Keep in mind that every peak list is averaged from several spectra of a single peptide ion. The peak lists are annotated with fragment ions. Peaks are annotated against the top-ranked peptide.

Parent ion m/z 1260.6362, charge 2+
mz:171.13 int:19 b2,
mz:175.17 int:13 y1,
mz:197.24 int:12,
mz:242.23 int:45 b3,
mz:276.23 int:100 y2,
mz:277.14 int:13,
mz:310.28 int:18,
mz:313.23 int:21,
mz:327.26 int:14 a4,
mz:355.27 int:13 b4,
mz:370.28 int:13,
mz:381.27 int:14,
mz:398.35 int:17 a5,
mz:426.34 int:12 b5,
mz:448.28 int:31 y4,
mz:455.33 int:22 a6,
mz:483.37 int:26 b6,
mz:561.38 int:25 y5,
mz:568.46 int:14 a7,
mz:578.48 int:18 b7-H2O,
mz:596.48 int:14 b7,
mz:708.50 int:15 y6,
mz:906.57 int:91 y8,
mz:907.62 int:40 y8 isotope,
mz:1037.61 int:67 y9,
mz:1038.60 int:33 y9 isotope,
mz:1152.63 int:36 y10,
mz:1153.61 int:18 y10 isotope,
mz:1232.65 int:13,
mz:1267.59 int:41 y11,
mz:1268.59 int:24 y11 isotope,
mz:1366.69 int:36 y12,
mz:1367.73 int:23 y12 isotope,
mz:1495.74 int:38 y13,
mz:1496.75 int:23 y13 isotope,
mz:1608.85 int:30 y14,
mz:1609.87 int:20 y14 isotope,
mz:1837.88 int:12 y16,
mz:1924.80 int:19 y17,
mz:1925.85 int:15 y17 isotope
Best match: GLALAGLSTQLEVDDMPTFLGDTR (0.99)
Modified residues: none
Calculated mass: 2519.2578 Da
Residues whose order the peaks leave open: G1-L2, T9-Q10, P17-T18, G21-D22

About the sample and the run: Sample species: Zea mays. Fragmentation: HCD. Fragment masses are of low resolution, good to about 0.5 m/z.